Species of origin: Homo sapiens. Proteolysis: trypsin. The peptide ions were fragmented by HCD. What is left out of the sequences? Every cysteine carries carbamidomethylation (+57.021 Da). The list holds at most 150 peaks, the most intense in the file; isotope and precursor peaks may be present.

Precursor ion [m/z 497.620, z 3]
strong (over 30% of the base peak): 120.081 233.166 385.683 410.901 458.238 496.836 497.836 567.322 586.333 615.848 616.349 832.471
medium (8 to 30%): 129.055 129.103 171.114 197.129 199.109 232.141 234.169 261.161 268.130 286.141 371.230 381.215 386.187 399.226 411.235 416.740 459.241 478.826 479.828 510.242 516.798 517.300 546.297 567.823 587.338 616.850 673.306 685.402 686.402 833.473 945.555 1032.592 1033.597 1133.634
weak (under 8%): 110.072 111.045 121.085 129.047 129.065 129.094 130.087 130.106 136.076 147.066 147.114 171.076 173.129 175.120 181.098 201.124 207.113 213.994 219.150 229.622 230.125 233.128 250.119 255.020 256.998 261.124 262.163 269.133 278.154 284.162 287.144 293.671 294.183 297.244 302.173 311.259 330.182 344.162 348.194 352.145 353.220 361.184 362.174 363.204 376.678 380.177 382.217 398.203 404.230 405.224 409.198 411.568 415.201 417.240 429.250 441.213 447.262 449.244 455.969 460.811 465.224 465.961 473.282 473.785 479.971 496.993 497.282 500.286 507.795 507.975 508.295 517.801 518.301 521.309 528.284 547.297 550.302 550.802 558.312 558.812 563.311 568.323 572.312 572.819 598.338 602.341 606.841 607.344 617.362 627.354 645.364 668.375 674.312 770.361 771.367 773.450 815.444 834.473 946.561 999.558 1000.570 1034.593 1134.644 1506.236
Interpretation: FIPTSIFVKPQ(+0.98)GR
Reliability: very strong
Chemical formula: C71H111N17O18; Share of listed intensity explained: 73%; Cleavages seen: 11 of 12; From protein: Trafficking protein particle complex subunit 11 (TRAPPC11, Q7Z392); Species: Homo sapiens
Assigned peaks:
175.120 → y1
232.141 → y2
361.184 → y3
181.098 → y3(2+)
458.238 → y4
229.622 → y4(2+)
586.333 → y5
293.671 → y5(2+)
685.402 → y6
832.471 → y7
416.740 → y7(2+)
945.555 → y8
473.282 → y8(2+)
1032.592 → y9
516.798 → y9(2+)
1133.634 → y10
567.322 → y10(2+)
615.848 → y11(2+)
410.901 → y11(3+)
261.161 → b2
546.297 → b5
344.162 → y3-17
441.213 → y4-17
668.375 → y6-17
815.444 → y7-17
507.795 → y9-18(2+)
558.312 → y10-18(2+)
606.841 → y11-18(2+)
528.284 → b5-18
233.166 → a2
518.301 → a5
171.114 → internal PT-28
173.129 → internal SI-28
199.109 → internal PT
201.124 → internal SI
268.130 → internal PTS-18
284.162 → internal TSI-18
286.141 → internal PTS
302.173 → internal TSI
330.182 → internal SIF-18
348.194 → internal SIF
399.226 → internal IPTS
447.262 → internal SIFV
449.244 → internal TSIF
645.364 → internal PTSIFV
120.081 → imm F
121.085 → imm F 13C
230.125 → y4(2+) 13C
234.169 → a2 13C
262.163 → b2 13C
269.133 → internal PTS-18 13C
287.144 → internal PTS 13C
411.235 → y11(3+) 13C
411.568 → y11(3+) 13C2
417.240 → y7(2+) 13C
459.241 → y4 13C
473.785 → y8(2+) 13C
508.295 → y9-18(2+) 13C
517.300 → y9(2+) 13C
517.801 → y9(2+) 13C2
547.297 → b5 13C
558.812 → y10-18(2+) 13C
567.823 → y10(2+) 13C
568.323 → y10(2+) 13C2
587.338 → y5 13C
607.344 → y11-18(2+) 13C
616.349 → y11(2+) 13C
616.850 → y11(2+) 13C2
686.402 → y6 13C
833.473 → y7 13C
834.473 → y7 13C2
946.561 → y8 13C
1033.597 → y9 13C
1034.593 → y9 13C2
1134.644 → y10 13C